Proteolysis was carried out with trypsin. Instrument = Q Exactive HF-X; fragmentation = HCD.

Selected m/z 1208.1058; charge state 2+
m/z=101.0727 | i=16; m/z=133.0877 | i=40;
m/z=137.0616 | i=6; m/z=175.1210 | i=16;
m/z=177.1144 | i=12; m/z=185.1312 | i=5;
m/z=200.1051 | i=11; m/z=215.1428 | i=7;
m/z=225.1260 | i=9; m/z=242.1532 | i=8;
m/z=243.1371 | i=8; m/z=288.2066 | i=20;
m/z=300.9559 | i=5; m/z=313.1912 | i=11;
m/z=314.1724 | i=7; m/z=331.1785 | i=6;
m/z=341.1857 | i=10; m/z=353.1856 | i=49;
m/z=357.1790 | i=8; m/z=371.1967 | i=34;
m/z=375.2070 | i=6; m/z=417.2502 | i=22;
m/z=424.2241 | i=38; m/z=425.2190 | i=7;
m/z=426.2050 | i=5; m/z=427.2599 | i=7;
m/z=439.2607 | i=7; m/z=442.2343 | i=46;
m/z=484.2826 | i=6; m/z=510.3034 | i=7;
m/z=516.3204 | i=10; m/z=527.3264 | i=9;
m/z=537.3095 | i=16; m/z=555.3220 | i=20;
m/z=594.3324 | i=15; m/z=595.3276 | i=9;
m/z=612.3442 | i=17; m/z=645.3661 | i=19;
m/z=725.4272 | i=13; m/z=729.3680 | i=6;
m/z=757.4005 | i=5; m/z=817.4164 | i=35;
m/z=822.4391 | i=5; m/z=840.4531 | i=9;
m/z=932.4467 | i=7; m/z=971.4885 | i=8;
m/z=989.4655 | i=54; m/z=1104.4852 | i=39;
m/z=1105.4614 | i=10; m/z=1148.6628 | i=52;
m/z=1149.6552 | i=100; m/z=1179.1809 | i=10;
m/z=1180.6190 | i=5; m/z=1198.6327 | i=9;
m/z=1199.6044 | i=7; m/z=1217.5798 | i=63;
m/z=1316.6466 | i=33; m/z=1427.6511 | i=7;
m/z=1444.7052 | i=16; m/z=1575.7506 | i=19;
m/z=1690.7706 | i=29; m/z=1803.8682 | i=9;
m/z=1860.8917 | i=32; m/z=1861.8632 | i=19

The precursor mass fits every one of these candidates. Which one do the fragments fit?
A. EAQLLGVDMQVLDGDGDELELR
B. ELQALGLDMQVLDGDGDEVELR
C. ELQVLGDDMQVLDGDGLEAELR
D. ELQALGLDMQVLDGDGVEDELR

Final answer: B, ELQALGLDMQVLDGDGDEVELR.

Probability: 0.99
Matched peaks: 101.0727 is imm Q | 175.1210 is y1 | 185.1312 is int AL | 200.1051 is int QA | 215.1428 is a2 | 225.1260 is b2-H2O | 242.1532 is int LQ | 243.1371 is b2 | 288.2066 is y2 | 313.1912 is int LQA | 353.1856 is b3-H2O | 371.1967 is b3 | 417.2502 is y3 | 424.2241 is b4-H2O | 442.2343 is b4 | 516.3204 is y4 | 527.3264 is a5 | 537.3095 is b5-H2O | 555.3220 is b5 | 594.3324 is b6-H2O | 612.3442 is b6 | 645.3661 is y5 | 725.4272 is b7 | 817.4164 is y7 | 822.4391 is b8-H2O | 840.4531 is b8 | 932.4467 is y8 | 971.4885 is b9 | 989.4655 is y9 | 1104.4852 is y10 | 1180.6190 is b11-H2O | 1198.6327 is b11 | 1199.6044 is parent-NH3 2+ | 1217.5798 is y11 | 1316.6466 is y12 | 1444.7052 is y13 | 1575.7506 is y14 | 1690.7706 is y15 | 1803.8682 is y16 | 1860.8917 is y17